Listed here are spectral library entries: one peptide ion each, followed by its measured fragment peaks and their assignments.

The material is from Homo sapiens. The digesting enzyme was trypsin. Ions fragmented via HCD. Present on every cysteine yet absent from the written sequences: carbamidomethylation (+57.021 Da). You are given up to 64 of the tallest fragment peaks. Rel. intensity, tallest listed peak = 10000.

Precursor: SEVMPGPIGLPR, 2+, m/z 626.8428
'104.053': 163 [imm. M],
'110.072': 172,
'175.119': 111 [y1],
'178.054': 260,
'189.087': 493 [a2],
'203.122': 153 [int VM-CO],
'211.005': 262,
'217.082': 3674 [b2],
'231.116': 139 [int VM],
'271.129': 118,
'272.172': 313 [y2],
'288.156': 230 [a3],
'298.140': 175 [b3-H2O],
'316.151': 5171 [b3],
'326.711': 308 [y6^2+],
'337.223': 125,
'355.221': 117 [y7^2+],
'371.193': 252,
'403.748': 2610 [y8^2+],
'419.196': 135 [a4],
'429.180': 101 [b4-H2O],
'442.277': 381 [y4],
'447.191': 282 [b4],
'469.268': 740 [y9^2+],
'535.324': 110 [int PGPIGL],
'652.415': 470 [y6],
'709.436': 740 [y7],
'806.490': 10000 [y8],
'937.530': 1204 [y9],
'1036.599': 508 [y10]
Est. probability: 0.99